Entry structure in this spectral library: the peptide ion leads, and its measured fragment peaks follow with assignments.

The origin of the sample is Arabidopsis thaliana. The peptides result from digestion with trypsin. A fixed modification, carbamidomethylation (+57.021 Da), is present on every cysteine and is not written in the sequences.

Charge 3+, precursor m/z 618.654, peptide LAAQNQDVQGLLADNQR
[145.832, 8]
[155.118, 8]
[157.097, 7]
[157.132, 9] "a2"
[158.091, 8] "y1-NH3"
[159.077, 6]
[159.091, 8]
[167.092, 7]
[171.111, 10] "int GL"
[175.118, 24] "y1"
[185.128, 19] "b2"
[186.087, 8] "int QG"
[201.123, 10]
[201.984, 6]
[223.106, 8]
[240.134, 11]
[243.135, 7]
[244.163, 13]
[246.155, 24]
[250.119, 12]
[278.113, 14]
[299.137, 9]
[341.013, 8]
[372.172, 7]
[384.224, 12] "b4"
[400.223, 9]
[417.219, 28] "y3"
[471.196, 8]
[496.245, 9]
[513.253, 18]
[517.272, 12]
[532.247, 30] "y4"
[601.262, 11]
[603.284, 100] "y5"
[610.341, 11]
[626.334, 14]
[687.329, 10]
[716.368, 59] "y6"
[734.307, 16]
[741.349, 23] "b7"
[767.363, 12]
[789.457, 11]
[846.458, 9]
[859.495, 12]
[886.471, 44] "y8"
[1025.498, 34] "b10"
[1116.020, 10]
Assignment confidence: 99%

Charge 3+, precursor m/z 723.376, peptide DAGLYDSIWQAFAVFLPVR
[147.111, 6]
[159.076, 14] "a2"
[159.091, 34] "imm W"
[167.093, 6]
[171.112, 6] "int GL"
[175.118, 23] "y1"
[187.071, 21] "b2"
[187.087, 5]
[191.118, 6] "int AF-CO"
[197.129, 4] "int PV"
[200.139, 11]
[201.123, 6] "int SI"
[215.137, 5]
[219.112, 9] "int AF"
[242.148, 6] "int AGL"
[244.092, 45] "b3"
[247.142, 4] "int VF"
[252.136, 4]
[279.099, 5] "int YD"
[298.115, 6]
[313.223, 11]
[315.145, 15] "int WQ"
[329.182, 18] "a4"
[341.217, 10]
[348.118, 7] "int YDS-H2O"
[354.213, 18] "y3-NH3"
[357.177, 22] "b4"
[366.130, 7] "int YDS"
[371.239, 41] "y3"
[386.183, 5] "int WQA"
[449.205, 4] "int GLYD"
[461.204, 6]
[484.255, 5]
[484.324, 32] "y4"
[502.229, 4] "b5-H2O"
[520.241, 11] "b5"
[539.272, 5]
[565.322, 5]
[575.264, 6]
[610.780, 5]
[631.392, 100] "y5"
[675.315, 6]
[678.301, 5]
[701.336, 5]
[702.330, 6]
[704.286, 4] "b7-H2O"
[705.349, 9]
[706.347, 10]
[714.830, 5]
[730.460, 54] "y6"
[801.496, 59] "y7"
[803.510, 7]
[817.375, 12] "b8-H2O"
[835.386, 9] "b8"
[864.377, 5]
[895.419, 5]
[921.449, 5]
[948.565, 41] "y8"
[1019.600, 37] "y9"
[1021.633, 5]
[1022.476, 5]
[1147.660, 14] "y10"
[1220.552, 15] "b11"
[1333.720, 10]
Assignment confidence: 99%